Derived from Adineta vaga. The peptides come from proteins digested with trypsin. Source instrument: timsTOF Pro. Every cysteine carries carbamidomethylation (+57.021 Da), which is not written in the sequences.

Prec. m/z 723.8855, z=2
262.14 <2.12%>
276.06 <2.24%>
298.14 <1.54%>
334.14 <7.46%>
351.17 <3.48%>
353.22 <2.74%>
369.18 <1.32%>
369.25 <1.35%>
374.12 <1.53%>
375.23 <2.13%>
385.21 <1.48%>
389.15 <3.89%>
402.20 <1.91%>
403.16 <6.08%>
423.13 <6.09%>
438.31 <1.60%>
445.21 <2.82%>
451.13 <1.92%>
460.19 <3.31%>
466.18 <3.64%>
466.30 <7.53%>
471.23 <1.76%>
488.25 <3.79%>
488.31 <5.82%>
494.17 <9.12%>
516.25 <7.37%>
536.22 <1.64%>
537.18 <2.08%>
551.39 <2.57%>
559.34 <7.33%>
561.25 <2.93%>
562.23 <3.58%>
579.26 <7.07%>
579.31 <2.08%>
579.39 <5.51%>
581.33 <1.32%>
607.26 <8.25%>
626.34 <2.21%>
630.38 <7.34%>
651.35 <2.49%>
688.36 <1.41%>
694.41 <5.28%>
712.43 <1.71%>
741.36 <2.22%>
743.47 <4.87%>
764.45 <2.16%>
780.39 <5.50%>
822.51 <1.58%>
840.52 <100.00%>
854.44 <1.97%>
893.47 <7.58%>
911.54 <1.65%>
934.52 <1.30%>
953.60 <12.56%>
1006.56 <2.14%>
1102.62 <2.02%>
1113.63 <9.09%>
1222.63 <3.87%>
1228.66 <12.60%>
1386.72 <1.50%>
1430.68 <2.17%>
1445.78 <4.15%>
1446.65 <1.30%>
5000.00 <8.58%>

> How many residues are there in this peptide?
Peptide length = 13 residues.

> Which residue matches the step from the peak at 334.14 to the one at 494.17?
The spacing comes out at 160.03. That corresponds to cysteine (C) with carbamidomethylation, residue mass 160.03.

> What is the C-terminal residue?
The residue is lysine (K).

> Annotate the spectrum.
262.14 is y2; 375.23 is y3; 488.31 is y4; 559.34 is y5; 630.38 is y6; 743.47 is y7; 840.52 is y8; 953.60 is y9; 1113.63 is y10; 1228.66 is y11; 688.36 is y12^2; 334.14 is b3; 494.17 is b4; 607.26 is b5; 822.51 is y8-H2O; 466.18 is a4; 579.26 is a5; 276.06 is internal-DC; 353.22 is internal-PLAA; 369.25 is internal-LAAL; 389.15 is internal-DCL; 423.13 is internal-FDC; 466.30 is internal-PLAAL; 536.22 is internal-FDCL; 579.39 is internal-PLAALI

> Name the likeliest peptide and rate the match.
AFDCLPLAALIDK
Certainty: high

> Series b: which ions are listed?
b3, b4 and b5.

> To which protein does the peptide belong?
Serine/threonine-protein phosphatase (EDS130_LOCUS7608, A0A813WJW3, Adineta ricciae), residues 229 to 241; it is shared, with other genes numbering 13.

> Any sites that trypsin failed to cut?
Missed sites: 0.